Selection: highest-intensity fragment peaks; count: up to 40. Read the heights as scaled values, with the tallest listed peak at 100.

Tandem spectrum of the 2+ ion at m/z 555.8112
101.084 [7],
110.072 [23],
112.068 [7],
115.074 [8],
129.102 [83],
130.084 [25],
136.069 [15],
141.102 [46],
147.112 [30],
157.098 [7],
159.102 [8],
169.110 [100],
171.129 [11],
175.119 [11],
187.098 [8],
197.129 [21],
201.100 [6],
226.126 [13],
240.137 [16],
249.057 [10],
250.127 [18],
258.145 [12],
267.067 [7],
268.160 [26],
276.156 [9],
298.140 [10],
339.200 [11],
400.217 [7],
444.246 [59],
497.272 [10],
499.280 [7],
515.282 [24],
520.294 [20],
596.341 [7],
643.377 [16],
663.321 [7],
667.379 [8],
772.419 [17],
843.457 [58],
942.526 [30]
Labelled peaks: y1-H2O = 129.102 | a2 = 141.102 | y1 = 147.112 | PV internal = 197.129 | y5^2 = 258.145 | y2 = 276.156 | PAE internal = 298.140 | b4 = 339.200 | AEKA internal = 400.217 | y4 = 444.246 | y5-H2O = 497.272 | y5 = 515.282 | y10^2 = 520.294 | b6 = 596.341 | y6 = 643.377 | b7 = 667.379 | y7 = 772.419 | y8 = 843.457 | y9 = 942.526
Proposed sequence: APVAEKAPAEK
Est. probability: 99%
Modifications: none
Formula: C49H83N13O16
Intensity explained: 58%
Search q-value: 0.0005
Protein: Histone H2B (KY290_007154, A0ABQ7W4V6)
Location: 18-28

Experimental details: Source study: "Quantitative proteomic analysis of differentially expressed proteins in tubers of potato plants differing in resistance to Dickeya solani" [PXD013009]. The sample is from Solanum tuberosum. enzyme=trypsin. The measurements were made on Q Exactive.